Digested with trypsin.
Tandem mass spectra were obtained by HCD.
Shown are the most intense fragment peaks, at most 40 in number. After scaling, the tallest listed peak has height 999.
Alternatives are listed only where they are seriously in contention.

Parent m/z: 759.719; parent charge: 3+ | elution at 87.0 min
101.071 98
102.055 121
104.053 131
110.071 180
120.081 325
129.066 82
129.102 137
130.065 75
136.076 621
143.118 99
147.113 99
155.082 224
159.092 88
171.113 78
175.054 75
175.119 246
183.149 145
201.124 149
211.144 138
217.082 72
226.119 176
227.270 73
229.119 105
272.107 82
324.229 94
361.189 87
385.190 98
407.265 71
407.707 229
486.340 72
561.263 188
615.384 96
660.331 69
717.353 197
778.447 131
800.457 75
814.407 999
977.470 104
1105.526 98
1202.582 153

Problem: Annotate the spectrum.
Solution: y(1) (175.12) | y(5) (561.26) | y(6) (660.33) | y(7) (717.35) | y(8) (814.41) | y(8)++ (407.71) | y(9) (977.47) | y(11) (1105.53) | y(12) (1202.58) | b(1) (175.05) | b(2) (272.11) | b(3) (385.19) | internal-GA-CO (101.07) | internal-GA (129.07) | internal-PG (155.08) | internal-PI-CO (183.15) | internal-ID-CO (201.12) | internal-PI (211.14) | internal-DT (217.08) | internal-PGA (226.12) | internal-ID (229.12) | internal-PII (324.23) | imm. E (102.06) | imm. M (104.05) | imm. F (120.08) | imm. Y (136.08)

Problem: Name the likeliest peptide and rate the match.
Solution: [+43.0058]-MPIITFIDTPGAYPGVGAEER
Confidence: 0.90

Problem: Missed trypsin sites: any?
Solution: Missed sites: 0.

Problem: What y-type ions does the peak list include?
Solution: y1, y5, y6, y7, y8, y9, y11 and y12.